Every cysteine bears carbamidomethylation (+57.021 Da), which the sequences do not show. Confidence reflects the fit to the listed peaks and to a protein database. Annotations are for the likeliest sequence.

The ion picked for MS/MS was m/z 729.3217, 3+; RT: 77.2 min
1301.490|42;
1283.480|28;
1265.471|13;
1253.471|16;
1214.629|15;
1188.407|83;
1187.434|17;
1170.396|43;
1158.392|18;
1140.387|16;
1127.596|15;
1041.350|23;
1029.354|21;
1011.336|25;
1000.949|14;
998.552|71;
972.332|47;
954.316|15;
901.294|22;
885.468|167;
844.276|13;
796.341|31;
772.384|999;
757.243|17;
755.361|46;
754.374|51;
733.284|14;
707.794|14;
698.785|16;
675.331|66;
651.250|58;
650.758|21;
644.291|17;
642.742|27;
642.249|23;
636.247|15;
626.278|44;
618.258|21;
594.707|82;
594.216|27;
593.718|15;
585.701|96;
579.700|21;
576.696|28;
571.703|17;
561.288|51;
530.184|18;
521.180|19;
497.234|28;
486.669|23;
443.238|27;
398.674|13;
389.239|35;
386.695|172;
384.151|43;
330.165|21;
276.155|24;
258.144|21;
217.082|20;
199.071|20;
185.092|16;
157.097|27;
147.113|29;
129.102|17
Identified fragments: 129.102 [y1-H2O]; 147.113 [y1]; 157.097 [a2]; 185.092 [b2]; 199.071 [int(SE-H2O)]; 217.082 [int(SE)]; 258.144 [y2-H2O]; 276.155 [y2]; 330.165 [int(SEL)]; 384.151 [int(PNGD)]; 386.695 [y7^2]; 389.239 [y3]; 443.238 [y8^2]; 497.234 [int(PNGDL)]; 561.288 [y5]; 618.258 [b6]; 626.278 [int(PNGDLE)]; 675.331 [y6]; 754.374 [y7-H2O]; 755.361 [y7-NH3]; 757.243 [b7]; 772.384 [y7]; 844.276 [b8]; 885.468 [y8]; 901.294 [b9]; 954.316 [b10-H2O]; 972.332 [b10]; 998.552 [y9]; 1041.350 [b11-H2O]; 1127.596 [y10]; 1170.396 [b12-H2O]; 1188.407 [b12]; 1214.629 [y11]; 1283.480 [b13-H2O]; 1301.490 [b13]
Candidates:
- SPSM(ox)AQDSGASELLPNGDLEK with an aluminium ion in place of three protons (+23.958 Da); the site is not settled (fairly high)
Protein match: DNA (cytosine-5)-methyltransferase 3A (DNMT3A, Q9Y6K1)
Position in protein: 75-95
Taxon: Homo sapiens
Precursor neutral mass: 2184.943 Da

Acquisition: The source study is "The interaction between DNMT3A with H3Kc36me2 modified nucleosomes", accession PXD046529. The sample originates from Homo sapiens. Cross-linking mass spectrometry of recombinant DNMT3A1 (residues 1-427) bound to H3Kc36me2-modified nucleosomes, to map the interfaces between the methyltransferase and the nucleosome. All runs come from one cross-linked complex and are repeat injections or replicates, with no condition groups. The sample: material: recombinant DNMT3A1 (1-427) in complex with H3Kc36me2 nucleosomes; treatment: EDC/sulfo-NHS cross-linking; extract: gel bands above DNMT3A1 1-427, tryptic digest. Protease: trypsin. Analysis was carried out on Orbitrap Fusion Lumos.